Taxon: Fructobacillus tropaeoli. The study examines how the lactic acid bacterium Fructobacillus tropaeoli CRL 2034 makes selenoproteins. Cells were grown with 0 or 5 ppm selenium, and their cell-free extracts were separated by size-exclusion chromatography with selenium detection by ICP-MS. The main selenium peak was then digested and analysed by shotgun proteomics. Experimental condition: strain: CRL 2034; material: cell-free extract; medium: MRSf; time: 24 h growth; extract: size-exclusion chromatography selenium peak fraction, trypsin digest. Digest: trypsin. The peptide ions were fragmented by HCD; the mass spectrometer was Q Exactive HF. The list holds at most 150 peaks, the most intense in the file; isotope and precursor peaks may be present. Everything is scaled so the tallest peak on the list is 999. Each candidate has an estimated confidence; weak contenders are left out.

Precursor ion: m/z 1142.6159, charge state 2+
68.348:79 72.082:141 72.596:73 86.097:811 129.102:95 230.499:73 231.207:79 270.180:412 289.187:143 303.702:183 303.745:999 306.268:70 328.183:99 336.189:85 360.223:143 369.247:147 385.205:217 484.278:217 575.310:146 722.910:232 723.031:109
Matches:
* GVIVDINQTAEAISQAVSQAAAK, probability 0.90
Modified residues: none
Formula: C97H166N28O35
Precursor error: +4.5 ppm
Bond coverage: 6 of 22
Protein match: Cell division protein FtsA (ftsA, A0A3F3GYV8)
Species: Fructobacillus tropaeoli
Stretches of unproven order: G1-I3, I6-V17, S18-Q19, A21-K23
Annotated peaks:
- V immonium, 72.082
- L/I immonium, 86.097
- a2, 129.102
- b3, 270.180
- y3, 289.187
- int(IVD), 328.183
- y4, 360.223
- b4, 369.247
- int(AEAI), 385.205
- b5, 484.278
- y6, 575.310